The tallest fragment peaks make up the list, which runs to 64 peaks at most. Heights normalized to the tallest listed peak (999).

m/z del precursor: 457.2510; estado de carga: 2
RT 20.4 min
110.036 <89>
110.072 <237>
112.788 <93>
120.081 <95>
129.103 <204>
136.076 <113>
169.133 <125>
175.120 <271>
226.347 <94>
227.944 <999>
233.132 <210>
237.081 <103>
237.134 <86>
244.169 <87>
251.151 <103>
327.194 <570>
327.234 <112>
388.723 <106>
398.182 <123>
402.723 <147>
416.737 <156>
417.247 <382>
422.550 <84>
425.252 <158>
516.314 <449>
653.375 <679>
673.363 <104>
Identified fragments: y1 +R = 175.12; y3 +IE = 417.25; y4 +V = 516.31; y5 +H = 653.38; y5++ = 327.19; b3 +M(ox)LH = 398.18; a2 = 233.13; precursor-CH4SO++ = 425.25; internal HV = 237.13; internal LH = 251.15; H immonium = 110.07
Top candidate: M(ox)LHVIER (95%)
Molecular formula: C39H68N12O11S | Monoisotopic mass: 912.4851 Da | Matched intensity: 55% | Bonds covered: 4 of 6 | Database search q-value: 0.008

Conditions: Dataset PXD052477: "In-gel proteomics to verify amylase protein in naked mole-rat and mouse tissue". Organisms in this study: Mus musculus and Heterocephalus glaber. Tissue homogenized in RIPA, SDS-PAGE, gel bands (22-65 kDa) excised, reduced, alkylated, trypsin digested, StageTip cleanup; nanoLC C18 on Orbitrap Exploris 480 with FAIMS (-40/-60 V), DDA top 12. Sample conditions: extract: in-gel tryptic digest. Enzymatic digestion was performed using trypsin. Fragmentation was carried out by HCD, with Orbitrap Exploris 480 as the instrument.